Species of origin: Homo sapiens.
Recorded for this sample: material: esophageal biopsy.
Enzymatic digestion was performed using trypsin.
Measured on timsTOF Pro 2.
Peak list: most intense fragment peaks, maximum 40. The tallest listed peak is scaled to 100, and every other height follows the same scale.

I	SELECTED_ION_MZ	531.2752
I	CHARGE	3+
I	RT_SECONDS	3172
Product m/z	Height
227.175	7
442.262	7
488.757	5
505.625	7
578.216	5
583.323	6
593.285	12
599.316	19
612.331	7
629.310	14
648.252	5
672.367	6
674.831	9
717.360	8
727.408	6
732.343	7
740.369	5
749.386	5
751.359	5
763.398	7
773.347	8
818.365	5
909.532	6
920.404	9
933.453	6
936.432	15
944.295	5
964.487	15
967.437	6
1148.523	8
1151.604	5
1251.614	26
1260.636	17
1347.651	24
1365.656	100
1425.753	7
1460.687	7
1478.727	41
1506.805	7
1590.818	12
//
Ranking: {"LLNTWTNRYPDAK": 0.99}
Modified residues: none
Calculated monoisotopic mass: 1590.8154 Da
Matched intensity: 51%
Cleavages seen: 7 of 12
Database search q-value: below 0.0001
From protein: DNA-dependent protein kinase catalytic subunit (PRKDC, P78527)
Residues: 3160-3172
Taxon: Homo sapiens
Neutral mass: 1590.804 Da
Ions assigned: 593.285 y5, 749.386 y6 +R, 964.487 y8 +TN, 1251.614 y10 +TW, 1365.656 y11 +N, 1478.727 y12 +L, 227.175 b2 +LL, 442.262 b4 +NT, 1347.651 y11-H2O, 674.831 y11-NH3^2